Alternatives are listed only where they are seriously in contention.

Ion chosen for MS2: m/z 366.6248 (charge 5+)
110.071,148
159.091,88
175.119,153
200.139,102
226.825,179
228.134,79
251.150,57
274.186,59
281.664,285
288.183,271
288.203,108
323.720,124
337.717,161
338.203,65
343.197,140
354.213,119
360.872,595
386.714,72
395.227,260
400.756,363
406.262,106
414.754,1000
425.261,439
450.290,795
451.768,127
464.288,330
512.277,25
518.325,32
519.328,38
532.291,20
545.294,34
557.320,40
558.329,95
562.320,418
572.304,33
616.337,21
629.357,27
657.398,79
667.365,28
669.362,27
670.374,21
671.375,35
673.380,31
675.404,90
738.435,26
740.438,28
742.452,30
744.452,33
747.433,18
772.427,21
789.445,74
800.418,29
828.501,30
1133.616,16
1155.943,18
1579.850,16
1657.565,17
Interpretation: (tmtpro)-NRVPGVINIHHLR (high, 99%)
Share of listed intensity explained: 59%
Cleavages seen: 10 of 12
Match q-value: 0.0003
Protein's organism: Bdellovibrio bacteriovorus
Fragment ions: {"H immonium": 110.071, "y(1)": 175.119, "int(IN-CO)": 200.139, "int(IN)": 228.134, "int(IH)": 251.150, "y(4)(2+)": 281.664, "b(2)(2+)": 288.183, "y(2)": 288.203, "b(3)(2+)": 337.717, "y(5)(2+)": 338.203, "y(6)-NH3(2+)": 386.714, "y(6)(2+)": 395.227, "b(5)(2+)": 414.754, "y(3)": 425.261, "y(7)(2+)": 451.768, "b(6)(2+)": 464.288, "y(4)-NH3": 545.294, "b(2)-NH3": 558.329, "y(4)": 562.320, "b(3)-NH3": 657.398, "y(5)": 675.404, "y(6)-NH3": 772.427, "y(6)": 789.445, "b(5)": 828.501}

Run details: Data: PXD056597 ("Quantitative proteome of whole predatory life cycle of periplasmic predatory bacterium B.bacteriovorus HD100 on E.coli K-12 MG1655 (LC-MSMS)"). The sample originates from Bdellovibrio bacteriovorus HD100. Experimental condition: strain: HD100 and K-12 MG1655; material: cell pellet; genotype: wild type; medium: Ca/HEPES buffer. Proteins were cut into peptides with trypsin. The peptides were measured on Orbitrap Fusion Lumos.